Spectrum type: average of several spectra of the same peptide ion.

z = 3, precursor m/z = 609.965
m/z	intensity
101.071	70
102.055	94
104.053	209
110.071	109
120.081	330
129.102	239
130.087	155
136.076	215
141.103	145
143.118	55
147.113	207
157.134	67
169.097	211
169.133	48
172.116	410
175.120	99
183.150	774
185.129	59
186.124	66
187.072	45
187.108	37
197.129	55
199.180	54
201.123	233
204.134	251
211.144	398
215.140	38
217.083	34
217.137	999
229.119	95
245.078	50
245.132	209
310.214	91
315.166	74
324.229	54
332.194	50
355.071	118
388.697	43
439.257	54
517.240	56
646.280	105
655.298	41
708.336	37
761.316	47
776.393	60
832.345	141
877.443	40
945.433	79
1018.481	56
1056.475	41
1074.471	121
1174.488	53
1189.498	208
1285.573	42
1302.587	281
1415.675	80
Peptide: MIAPILDEIADEYQGK + a sodium ion in place of a proton (+21.982 Da) (site open) (secure, 99%)
Ions assigned: {"217.137": "a2", "1302.587": "y11", "136.076": "imm. Y", "169.097": "y1", "104.053": "imm. M", "245.132": "b2", "1189.498": "y10", "832.345": "y7", "1074.471": "y9", "646.280": "y5", "102.055": "imm. E", "1415.675": "y12", "945.433": "y8", "101.071": "imm. Q", "517.240": "y4", "439.257": "PILD internal", "324.229": "PIL internal", "761.316": "y6", "1285.573": "y11-NH3", "1056.475": "y9-H2O", "708.336": "y12++"}

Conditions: Species of origin: Escherichia coli. Peptides were fragmented with HCD.